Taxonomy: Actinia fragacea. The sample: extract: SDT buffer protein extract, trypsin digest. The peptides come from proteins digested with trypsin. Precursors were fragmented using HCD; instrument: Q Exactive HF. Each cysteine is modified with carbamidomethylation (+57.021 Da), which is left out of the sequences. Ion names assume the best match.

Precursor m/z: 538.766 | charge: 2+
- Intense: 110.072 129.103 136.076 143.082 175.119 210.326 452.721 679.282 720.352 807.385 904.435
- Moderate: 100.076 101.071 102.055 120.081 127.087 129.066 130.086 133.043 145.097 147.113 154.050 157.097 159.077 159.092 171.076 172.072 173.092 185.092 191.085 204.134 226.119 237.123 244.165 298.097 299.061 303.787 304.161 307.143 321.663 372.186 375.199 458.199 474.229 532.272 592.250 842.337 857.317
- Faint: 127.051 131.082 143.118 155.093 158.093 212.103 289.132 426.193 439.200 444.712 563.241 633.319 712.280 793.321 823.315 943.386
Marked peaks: {"175.119": "y1+ +R", "304.161": "y2+ +E", "532.272": "y4+ +VE", "633.319": "y5+ +T", "720.352": "y6+ +S", "807.385": "y7+ +S", "904.435": "y8+ +P", "452.721": "y8++", "173.092": "b2+ +AT", "158.093": "y1-NH3+", "426.193": "b5-H2O+", "145.097": "a2+", "102.055": "E immonium"}
ID: ATPSSTVEER [almost certain, 99%]
Modifications: none
Cleavages seen: 7 of 9
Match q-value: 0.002
Measured neutral mass: 1075.517 Da
Order not fixed by the main ion series: A1-T2, V7-E8